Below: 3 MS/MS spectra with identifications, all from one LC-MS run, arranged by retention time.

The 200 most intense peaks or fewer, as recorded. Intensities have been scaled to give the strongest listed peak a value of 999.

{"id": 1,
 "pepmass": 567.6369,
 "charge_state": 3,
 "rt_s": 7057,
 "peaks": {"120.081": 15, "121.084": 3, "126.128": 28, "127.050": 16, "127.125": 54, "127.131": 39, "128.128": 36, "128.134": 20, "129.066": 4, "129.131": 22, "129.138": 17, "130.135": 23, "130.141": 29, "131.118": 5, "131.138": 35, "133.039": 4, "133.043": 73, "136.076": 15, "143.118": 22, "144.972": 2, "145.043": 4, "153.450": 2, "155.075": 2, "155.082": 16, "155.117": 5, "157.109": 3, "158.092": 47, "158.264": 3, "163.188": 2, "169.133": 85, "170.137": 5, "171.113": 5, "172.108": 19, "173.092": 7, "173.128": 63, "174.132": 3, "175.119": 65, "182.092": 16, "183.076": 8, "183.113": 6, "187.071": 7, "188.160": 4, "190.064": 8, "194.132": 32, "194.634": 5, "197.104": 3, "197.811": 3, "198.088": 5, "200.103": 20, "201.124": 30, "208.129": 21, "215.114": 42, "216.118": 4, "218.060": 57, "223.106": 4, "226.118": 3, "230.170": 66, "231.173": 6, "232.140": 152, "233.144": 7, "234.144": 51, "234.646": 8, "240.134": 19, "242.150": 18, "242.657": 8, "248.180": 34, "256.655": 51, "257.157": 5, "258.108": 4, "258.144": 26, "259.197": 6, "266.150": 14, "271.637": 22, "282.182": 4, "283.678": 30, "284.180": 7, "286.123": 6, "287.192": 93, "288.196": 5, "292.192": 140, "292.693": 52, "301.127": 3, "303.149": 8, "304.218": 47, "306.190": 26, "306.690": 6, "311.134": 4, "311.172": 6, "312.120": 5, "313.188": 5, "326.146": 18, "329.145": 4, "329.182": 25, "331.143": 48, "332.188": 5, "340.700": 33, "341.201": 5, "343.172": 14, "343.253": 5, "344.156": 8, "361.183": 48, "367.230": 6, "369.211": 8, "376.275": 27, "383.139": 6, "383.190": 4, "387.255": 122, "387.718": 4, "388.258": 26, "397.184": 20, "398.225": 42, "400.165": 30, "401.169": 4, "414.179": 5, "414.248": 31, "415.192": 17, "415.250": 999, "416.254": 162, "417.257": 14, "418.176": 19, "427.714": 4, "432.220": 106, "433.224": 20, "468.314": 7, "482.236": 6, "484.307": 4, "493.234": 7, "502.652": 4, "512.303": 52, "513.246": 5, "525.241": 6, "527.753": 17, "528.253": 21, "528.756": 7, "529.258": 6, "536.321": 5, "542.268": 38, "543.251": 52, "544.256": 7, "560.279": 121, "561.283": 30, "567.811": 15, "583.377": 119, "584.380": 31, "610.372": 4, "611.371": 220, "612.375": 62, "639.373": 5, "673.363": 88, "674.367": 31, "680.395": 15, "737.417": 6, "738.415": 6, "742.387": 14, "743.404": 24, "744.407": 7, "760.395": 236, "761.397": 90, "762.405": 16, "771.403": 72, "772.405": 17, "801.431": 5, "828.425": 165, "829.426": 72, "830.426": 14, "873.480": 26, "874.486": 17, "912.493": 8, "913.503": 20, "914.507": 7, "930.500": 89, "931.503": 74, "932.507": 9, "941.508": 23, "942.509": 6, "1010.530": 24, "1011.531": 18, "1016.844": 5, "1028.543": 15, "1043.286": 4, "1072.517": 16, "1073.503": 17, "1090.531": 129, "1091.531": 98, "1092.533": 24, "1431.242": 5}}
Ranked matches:
1. [+229.1629]-GQPVC[+57.0215]GLSLQAEGR - almost certain
Formula: C68[13C]4H122N21[15N]O23S; Calculated mass: 1699.8878 Da; Intensity explained: 81%; Cleavages seen: 13 of 13; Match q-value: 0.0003; Neutral mass: 1699.889 Da
Ion assignments: tag reporter = 126.13; tag reporter = 127.13; tag reporter = 127.13; tag reporter = 128.13; tag reporter = 128.13; tag reporter = 129.13; tag reporter = 129.14; tag reporter = 130.14; tag reporter = 130.14; tag reporter = 131.14; Imm-C(cam) = 133.04; internal GL-28 = 143.12; y1-18 = 157.11; y1-17 = 158.09; internal GL = 171.11; internal QA-28 = 172.11; internal LS-28 = 173.13; internal LS-28+i = 174.13; y1 = 175.12; internal LS-18 = 183.11; internal EG = 187.07; internal C[+57.0215]G-28 = 190.06; internal QA = 200.10; internal LS = 201.12; y2-17 = 215.11; y2-17+i = 216.12; internal C[+57.0215]G = 218.06; internal QP = 226.12; intact tag = 230.17; intact tag+i = 231.17; y2 = 232.14; y2+i = 233.14; internal GLS-18 = 240.13; internal LQ = 242.15; internal AEG = 258.11; internal GLS = 258.14; a1 = 259.20; y5-18^2 = 271.64; b1 = 287.19; b1+i = 288.20; internal QAE-18 = 311.13; internal SLQ-18 = 311.17; internal LQA = 313.19; internal QAE = 329.15; internal SLQ = 329.18; internal C[+57.0215]GL = 331.14; y3-18 = 343.17; y3-17 = 344.16; y3 = 361.18; a2 = 387.26; a2+i = 388.26; b2-17 = 398.23; internal PVC[+57.0215]G = 414.18; y4-17 = 415.19; b2 = 415.25; b2+i = 416.25; b2+2i = 417.26; internal C[+57.0215]GLS = 418.18; y4 = 432.22; y4+i = 433.22; a3 = 484.31; b3 = 512.30; y5-18 = 542.27; y5-17 = 543.25; y5-17+i = 544.26; y5 = 560.28; y5+i = 561.28; a4 = 583.38; a4+i = 584.38; b4 = 611.37; b4+i = 612.38; y6 = 673.36; y6+i = 674.37; y7-18 = 742.39; a5 = 743.40; a5+i = 744.41; y7 = 760.40; y7+i = 761.40; y7+2i = 762.41; b5 = 771.40; b5+i = 772.41; b6 = 828.43; b6+i = 829.43; b6+2i = 830.43; y8 = 873.48; y8+i = 874.49; y9-18 = 912.49; y9 = 930.50; y9+i = 931.50; y9+2i = 932.51; b7 = 941.51; b7+i = 942.51; b8-18 = 1010.53; b8-18+i = 1011.53; b8 = 1028.54; y10-18 = 1072.52; y10-17 = 1073.50; y10 = 1090.53; y10+i = 1091.53; y10+2i = 1092.53

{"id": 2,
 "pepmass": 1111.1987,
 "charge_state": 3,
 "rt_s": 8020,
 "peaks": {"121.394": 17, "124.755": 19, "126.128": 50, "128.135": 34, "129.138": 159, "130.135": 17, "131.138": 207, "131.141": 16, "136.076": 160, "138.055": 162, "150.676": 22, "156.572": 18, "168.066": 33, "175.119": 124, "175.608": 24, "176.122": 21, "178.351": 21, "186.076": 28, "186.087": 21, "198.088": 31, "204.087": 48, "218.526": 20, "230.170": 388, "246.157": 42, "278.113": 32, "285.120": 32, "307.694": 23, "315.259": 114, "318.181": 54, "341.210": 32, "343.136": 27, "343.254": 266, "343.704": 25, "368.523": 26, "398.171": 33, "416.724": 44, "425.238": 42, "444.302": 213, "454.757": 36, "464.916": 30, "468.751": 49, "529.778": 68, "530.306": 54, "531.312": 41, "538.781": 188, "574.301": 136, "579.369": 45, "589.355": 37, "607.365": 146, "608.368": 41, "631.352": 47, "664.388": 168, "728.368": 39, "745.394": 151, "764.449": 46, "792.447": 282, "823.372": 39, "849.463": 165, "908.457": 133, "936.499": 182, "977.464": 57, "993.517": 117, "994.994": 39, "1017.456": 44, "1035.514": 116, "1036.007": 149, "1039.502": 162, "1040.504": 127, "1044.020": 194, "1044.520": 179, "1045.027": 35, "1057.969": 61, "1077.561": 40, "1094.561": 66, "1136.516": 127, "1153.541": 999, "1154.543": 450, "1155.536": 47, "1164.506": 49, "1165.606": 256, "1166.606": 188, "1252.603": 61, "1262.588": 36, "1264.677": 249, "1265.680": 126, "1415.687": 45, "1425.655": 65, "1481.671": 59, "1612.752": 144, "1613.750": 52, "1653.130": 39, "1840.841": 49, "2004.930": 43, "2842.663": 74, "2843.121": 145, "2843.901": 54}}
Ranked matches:
1. [+229.1629]-ITYGQGSGTAVYNNNM[+15.9949]YVNMYNTGNIAR - almost certain
Formula: C140[13C]4H220N39[15N]O47S2; Calculated mass: 3330.5601 Da; Intensity explained: 70%; Cleavages seen: 21 of 27; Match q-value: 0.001; Neutral mass: 3330.574 Da
Ion assignments: tag reporter = 126.13; tag reporter = 128.14; tag reporter = 129.14; tag reporter = 130.14; tag reporter = 131.14; tag reporter = 131.14; Imm-Y = 136.08; y1 = 175.12; y1+i = 176.12; internal GQ = 186.09; intact tag = 230.17; y2 = 246.16; internal YN = 278.11; a1 = 315.26; internal NNN = 343.14; b1 = 343.25; b2 = 444.30; y5 = 530.31; a3 = 579.37; b3-18 = 589.36; b3 = 607.37; b3+i = 608.37; y6 = 631.35; b4 = 664.39; y7-17 = 728.37; y7 = 745.39; a5 = 764.45; b5 = 792.45; b6 = 849.46; y8 = 908.46; b7 = 936.50; b8 = 993.52; y9 = 1039.50; y9+i = 1040.50; b9 = 1094.56; y10-17 = 1136.52; y10 = 1153.54; y10+i = 1154.54; b10 = 1165.61; b10+i = 1166.61; y11 = 1252.60; b11 = 1264.68; b11+i = 1265.68; y12 = 1415.69; y14-64 = 1612.75; y14-64+i = 1613.75; y16-64 = 1840.84

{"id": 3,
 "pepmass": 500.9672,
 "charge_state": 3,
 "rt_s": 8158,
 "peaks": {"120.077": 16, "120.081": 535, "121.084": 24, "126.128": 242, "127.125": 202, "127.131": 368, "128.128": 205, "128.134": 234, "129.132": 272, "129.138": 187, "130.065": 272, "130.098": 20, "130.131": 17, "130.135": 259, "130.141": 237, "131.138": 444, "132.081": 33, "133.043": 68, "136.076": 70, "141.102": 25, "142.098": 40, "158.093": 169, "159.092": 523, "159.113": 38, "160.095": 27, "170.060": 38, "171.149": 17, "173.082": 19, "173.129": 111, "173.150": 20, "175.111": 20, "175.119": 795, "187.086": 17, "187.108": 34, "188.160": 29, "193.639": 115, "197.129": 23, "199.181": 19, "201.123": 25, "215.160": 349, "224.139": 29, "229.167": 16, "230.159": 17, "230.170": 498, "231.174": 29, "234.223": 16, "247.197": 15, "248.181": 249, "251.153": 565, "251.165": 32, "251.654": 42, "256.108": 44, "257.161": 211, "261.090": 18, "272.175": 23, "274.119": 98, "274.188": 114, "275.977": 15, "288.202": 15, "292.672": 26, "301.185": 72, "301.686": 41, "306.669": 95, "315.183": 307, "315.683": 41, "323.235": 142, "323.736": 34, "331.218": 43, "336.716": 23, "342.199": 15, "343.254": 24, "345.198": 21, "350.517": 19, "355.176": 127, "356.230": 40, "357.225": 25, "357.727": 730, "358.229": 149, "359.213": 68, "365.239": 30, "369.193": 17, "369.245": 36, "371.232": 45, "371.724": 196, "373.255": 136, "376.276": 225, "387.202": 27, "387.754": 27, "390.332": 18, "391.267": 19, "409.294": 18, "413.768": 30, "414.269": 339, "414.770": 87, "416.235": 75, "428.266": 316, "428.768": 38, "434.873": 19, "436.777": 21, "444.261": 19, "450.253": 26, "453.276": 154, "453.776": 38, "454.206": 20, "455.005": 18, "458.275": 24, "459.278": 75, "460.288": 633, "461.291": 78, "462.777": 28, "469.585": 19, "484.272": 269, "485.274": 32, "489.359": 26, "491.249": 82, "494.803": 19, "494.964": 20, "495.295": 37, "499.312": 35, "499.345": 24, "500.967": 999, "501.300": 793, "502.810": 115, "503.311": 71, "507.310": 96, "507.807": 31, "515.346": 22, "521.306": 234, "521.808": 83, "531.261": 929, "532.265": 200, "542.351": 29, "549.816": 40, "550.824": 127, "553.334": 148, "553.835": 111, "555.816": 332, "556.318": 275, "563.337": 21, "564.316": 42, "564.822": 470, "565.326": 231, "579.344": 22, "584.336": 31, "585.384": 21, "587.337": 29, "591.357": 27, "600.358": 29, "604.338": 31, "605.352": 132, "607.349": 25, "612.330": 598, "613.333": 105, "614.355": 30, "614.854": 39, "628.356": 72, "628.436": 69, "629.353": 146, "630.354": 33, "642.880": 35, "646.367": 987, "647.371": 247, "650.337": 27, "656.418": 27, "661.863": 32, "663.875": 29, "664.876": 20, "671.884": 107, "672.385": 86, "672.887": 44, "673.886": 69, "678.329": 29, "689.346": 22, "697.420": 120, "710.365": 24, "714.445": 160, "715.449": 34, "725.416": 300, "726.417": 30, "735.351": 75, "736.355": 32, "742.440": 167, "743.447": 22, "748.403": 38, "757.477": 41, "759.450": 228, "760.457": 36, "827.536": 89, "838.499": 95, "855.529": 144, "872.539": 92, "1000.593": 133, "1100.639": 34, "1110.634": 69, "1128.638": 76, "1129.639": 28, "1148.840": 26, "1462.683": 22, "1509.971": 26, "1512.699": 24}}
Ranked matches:
1. [+229.1629]-RDQLIWSVVR - almost certain
Formula: C65[13C]4H114N19[15N]O17; Calculated mass: 1499.8775 Da; Intensity explained: 65%; Cleavages seen: 9 of 9; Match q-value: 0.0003; Neutral mass: 1499.880 Da
Ion assignments: tag reporter = 126.13; tag reporter = 127.13; tag reporter = 127.13; tag reporter = 128.13; tag reporter = 128.13; tag reporter = 129.13; tag reporter = 129.14; tag reporter = 130.13; tag reporter = 130.14; tag reporter = 130.14; tag reporter = 131.14; y1-17 = 158.09; Imm-W = 159.09; internal SV-28 = 159.11; Imm-W+i = 160.10; y1 = 175.12; internal SV = 187.11; b1^2 = 193.64; intact tag = 230.17; intact tag+i = 231.17; b2^2 = 251.15; b2^2+i = 251.65; internal WS-18 = 256.11; y2-17 = 257.16; internal WS = 274.12; y2 = 274.19; b3-17^2 = 306.67; b3^2 = 315.18; b3^2+i = 315.68; y3-17 = 356.23; internal IWS-18 = 369.19; b4^2 = 371.72; y3 = 373.26; internal IWS = 387.20; b5^2 = 428.27; b5^2+i = 428.77; y4 = 460.29; y4+i = 461.29; b2-17 = 484.27; b2-17+i = 485.27; precursor-18^3 = 494.96; precursor-17^3 = 495.30; precursor^3 = 500.97; precursor^3+i = 501.30; b6^2 = 521.31; b6^2+i = 521.81; b7-18^2 = 555.82; b7-18^2+i = 556.32; b7^2 = 564.82; b7^2+i = 565.33; b8-18^2 = 605.35; b3-17 = 612.33; b3-17+i = 613.33; b8^2 = 614.36; b8^2+i = 614.85; y5-18 = 628.36; b3 = 629.35; b3+i = 630.35; y5 = 646.37; y5+i = 647.37; a4 = 714.45; a4+i = 715.45; b4-17 = 725.42; b4-17+i = 726.42; b4 = 742.44; b4+i = 743.45; y6 = 759.45; y6+i = 760.46; a5 = 827.54; b5-17 = 838.50; b5 = 855.53; y7 = 872.54; y8 = 1000.59; a7 = 1100.64; b7-18 = 1110.63; b7 = 1128.64; b7+i = 1129.64

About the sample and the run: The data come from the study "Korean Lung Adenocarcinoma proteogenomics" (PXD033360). Derived from Homo sapiens. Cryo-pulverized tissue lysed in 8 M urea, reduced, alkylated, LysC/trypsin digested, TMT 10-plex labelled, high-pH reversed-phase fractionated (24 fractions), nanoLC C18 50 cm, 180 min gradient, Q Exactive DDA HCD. Sample conditions: material: lung tissue; clinical group: never-smoker lung adenocarcinoma without EGFR or ALK alteration; extract: tryptic peptides, high-pH reversed-phase fraction, global proteome; fraction: 10. The digesting enzyme was trypsin. Recorded with HCD fragmentation (instrument: Q Exactive).